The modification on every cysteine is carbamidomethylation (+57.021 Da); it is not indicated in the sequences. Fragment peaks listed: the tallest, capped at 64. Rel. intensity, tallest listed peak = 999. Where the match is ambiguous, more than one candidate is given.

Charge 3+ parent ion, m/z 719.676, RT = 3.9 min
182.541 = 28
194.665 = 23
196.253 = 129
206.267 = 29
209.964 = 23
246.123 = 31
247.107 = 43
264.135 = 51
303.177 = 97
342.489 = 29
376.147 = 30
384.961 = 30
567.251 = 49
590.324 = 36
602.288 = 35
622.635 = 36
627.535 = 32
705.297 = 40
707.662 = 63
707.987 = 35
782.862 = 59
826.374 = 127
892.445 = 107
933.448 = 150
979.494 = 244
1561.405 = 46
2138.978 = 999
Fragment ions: 264.135 -> a2, 376.147 -> b3-NH3, 590.324 -> y6, 602.288 -> y12++, 622.635 -> y18+++, 782.862 -> y15++, 826.374 -> y16++, 892.445 -> y9, 933.448 -> y18++
Proposed sequence: QYTLSHSHSHSSNTSTAVGR
Estimated probability: 90%
Modifications: none; Theoretical neutral mass: 2155.9995 Da; Intensity explained: 24%; Backbone bonds with an ion: 6 of 19; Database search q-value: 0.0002; Organism: Sordaria macrospora; Neutral mass: 2156.006 Da

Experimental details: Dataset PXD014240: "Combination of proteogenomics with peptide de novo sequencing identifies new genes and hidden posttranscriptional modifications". The sample is from Sordaria macrospora. Conditions of this sample: strain: R19027 (wild type); genotype: wild type; genome: PRJNA391581; material: mycelium; time: 7 days; medium: BMM liquid medium; method: trypsin digestion, pH 8. Digest: trypsin.